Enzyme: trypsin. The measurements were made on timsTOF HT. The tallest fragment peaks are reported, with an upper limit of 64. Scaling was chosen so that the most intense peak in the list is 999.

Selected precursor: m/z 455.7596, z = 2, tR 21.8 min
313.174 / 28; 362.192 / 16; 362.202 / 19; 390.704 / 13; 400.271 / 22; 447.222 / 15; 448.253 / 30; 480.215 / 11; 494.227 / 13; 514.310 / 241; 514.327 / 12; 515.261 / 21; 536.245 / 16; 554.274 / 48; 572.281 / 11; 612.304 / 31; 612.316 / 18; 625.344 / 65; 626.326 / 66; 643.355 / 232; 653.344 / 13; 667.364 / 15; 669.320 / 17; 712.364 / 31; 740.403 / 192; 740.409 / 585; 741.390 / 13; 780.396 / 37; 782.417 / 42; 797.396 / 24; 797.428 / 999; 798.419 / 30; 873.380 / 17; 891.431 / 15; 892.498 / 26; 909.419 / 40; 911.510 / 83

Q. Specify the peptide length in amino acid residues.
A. Number of residues: 8.

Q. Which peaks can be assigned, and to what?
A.
- y7, 797.43
- y4, 514.31
- y5, 643.36
- y6, 740.40
- y5-NH3, 626.33
- y5-H2O, 625.34
- y7-NH3, 780.40
- y5-H2O^2, 313.17
- y3, 400.27
- y6-NH3^2, 362.19
- b6, 667.36
- b5-NH3, 494.23
- y7-NH3^2, 390.70

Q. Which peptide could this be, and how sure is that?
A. LGPENRPK [99%]

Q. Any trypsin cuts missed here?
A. It has none.

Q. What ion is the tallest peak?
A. At m/z 797.428: y7, corresponding to the last 7 residues (GPENRPK), charge 1+.